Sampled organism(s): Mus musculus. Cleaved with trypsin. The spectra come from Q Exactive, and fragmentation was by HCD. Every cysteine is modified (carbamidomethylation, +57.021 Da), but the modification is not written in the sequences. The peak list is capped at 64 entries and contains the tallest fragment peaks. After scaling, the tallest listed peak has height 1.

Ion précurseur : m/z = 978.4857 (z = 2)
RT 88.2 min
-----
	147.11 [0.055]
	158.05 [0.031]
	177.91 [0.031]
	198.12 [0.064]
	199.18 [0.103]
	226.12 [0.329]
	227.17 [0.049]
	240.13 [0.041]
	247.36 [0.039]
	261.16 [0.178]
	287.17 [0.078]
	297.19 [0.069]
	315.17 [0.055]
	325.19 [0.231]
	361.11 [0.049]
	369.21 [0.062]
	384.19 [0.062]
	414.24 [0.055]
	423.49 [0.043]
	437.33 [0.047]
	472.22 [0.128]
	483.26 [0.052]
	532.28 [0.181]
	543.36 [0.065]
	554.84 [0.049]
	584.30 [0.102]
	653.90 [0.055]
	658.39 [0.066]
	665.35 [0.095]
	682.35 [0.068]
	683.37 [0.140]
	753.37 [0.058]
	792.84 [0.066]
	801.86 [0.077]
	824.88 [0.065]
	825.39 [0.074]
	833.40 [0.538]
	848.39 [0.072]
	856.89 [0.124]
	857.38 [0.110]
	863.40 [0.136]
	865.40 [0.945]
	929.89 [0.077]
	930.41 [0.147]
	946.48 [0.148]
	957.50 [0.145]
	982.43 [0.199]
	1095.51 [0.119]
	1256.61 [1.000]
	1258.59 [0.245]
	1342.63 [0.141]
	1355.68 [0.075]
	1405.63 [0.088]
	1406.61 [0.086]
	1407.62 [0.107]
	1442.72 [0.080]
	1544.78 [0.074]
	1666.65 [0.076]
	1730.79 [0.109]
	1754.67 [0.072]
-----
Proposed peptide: LLPQVM(ox)YLDGYDRDNK (probable)
PTMs: oxidation on M6
Formula: C86H134N22O28S
Monoisotopic mass: 1954.9459 Da
Error: +5.6 ppm
Matched intensity: 44%
Cleavages seen: 8 of 15
Source protein: Acidic leucine-rich nuclear phosphoprotein 32 family member A (Anp32a, O35381)
Position in protein: 138-153
Organism: Mus musculus
Stretches of unproven order: P3-V5, D9-D12, R13-D14
Annotation:
147.11: y(1)
199.18: a(2)
227.17: b(2)
261.16: y(2)
325.19: internal PQV
472.22: internal PQVM(ox)
532.28: y(4)
833.40: y(14)-CH4SO^2
856.89: y(14)-NH3^2
865.40: y(14)^2
946.48: precursor-CH4SO^2
957.50: b(8)-NH3
982.43: y(8)
1095.51: y(9)
1258.59: y(10)
1405.63: y(11)